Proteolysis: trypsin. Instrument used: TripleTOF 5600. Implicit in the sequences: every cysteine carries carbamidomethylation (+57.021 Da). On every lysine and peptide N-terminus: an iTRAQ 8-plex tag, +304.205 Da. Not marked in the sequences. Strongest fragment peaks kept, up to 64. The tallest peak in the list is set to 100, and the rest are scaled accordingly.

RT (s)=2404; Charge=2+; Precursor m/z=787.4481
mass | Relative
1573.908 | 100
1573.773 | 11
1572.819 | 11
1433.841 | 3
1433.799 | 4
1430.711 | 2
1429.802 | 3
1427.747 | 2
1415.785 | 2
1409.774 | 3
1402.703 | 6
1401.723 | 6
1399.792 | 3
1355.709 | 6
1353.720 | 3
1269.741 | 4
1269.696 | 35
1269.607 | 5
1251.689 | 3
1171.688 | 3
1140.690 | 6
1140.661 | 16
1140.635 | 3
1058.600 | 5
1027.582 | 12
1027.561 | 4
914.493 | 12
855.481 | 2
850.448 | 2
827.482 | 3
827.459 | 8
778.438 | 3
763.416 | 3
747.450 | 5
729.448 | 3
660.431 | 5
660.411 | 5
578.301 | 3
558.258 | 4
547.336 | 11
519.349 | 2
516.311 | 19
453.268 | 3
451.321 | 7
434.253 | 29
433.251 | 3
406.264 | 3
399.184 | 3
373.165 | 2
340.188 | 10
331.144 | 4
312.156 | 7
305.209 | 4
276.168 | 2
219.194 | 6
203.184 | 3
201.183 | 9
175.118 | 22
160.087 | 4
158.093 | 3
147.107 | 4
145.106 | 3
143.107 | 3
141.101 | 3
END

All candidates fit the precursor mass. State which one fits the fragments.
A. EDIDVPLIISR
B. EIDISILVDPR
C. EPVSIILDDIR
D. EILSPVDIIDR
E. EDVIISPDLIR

EILSPVDIIDR, choice D. Ion types: b and y; matched: 4 for A, 6 for B, 5 for C, 13 for D and 6 for E.

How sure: 0.90
Peak annotations: 158.093 is y1-NH3; 175.118 is y1; 305.209 is tag ion; 312.156 is int(PVD); 399.184 is int(SPVD); 406.264 is a1; 434.253 is b1; 516.311 is y4; 519.349 is a2; 547.336 is b2; 660.431 is b3; 729.448 is b4-H2O; 747.450 is b4; 827.459 is y7; 914.493 is y8; 1027.582 is y9; 1058.600 is b7; 1140.661 is y10; 1171.688 is b8; 1399.792 is b10; 1573.908 is parent